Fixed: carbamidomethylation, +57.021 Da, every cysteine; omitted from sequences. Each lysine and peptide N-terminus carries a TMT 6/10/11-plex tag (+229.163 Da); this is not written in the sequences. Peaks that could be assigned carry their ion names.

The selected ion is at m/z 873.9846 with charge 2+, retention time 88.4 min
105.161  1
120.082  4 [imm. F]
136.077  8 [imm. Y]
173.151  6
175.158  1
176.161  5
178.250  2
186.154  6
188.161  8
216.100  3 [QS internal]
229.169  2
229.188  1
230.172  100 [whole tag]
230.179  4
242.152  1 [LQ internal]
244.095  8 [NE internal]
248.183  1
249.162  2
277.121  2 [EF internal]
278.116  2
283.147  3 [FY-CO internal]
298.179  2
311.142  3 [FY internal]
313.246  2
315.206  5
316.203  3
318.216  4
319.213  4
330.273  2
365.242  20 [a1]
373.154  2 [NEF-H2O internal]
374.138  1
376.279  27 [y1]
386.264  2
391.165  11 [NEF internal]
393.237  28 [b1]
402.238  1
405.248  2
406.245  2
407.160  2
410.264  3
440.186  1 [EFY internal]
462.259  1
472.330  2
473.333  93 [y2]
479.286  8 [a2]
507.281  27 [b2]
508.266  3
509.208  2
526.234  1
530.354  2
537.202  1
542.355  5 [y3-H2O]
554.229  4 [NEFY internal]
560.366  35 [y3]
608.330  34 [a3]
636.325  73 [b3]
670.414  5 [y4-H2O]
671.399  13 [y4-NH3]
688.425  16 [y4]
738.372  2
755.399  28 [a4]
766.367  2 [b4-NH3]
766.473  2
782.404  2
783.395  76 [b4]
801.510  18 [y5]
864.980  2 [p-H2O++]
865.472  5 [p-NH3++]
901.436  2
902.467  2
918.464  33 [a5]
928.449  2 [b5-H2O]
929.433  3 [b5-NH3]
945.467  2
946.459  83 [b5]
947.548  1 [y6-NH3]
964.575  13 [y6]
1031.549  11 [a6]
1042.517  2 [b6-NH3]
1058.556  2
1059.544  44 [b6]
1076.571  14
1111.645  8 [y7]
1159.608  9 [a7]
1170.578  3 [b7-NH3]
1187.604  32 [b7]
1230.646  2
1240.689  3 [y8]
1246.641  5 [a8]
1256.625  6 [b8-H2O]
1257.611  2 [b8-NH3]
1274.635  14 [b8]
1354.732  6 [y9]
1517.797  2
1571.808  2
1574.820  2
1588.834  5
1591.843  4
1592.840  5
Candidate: YNEFYLQSPK (0.99)
Error: +8.7 ppm | Share of listed intensity explained: 87% | Cleavages seen: 9 of 9 | Protein match: Extracellular solute-binding protein family 5 (Dhaf_3016, B8FZX8) | Precursor neutral mass: 1745.955 Da | Cleavage: one end was not made by the enzyme | Residues the ladder does not order: none

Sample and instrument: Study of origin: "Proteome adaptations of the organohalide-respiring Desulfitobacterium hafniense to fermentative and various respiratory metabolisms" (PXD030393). Organism(s): Desulfitobacterium hafniense DCB-2. Sample conditions: strain: DCB-2; material: cells; extract: OFF-Gel peptide fraction; fraction: 06. For digestion, trypsin was used. The fragmentation method was HCD, and the measurements were made on Orbitrap Fusion Lumos.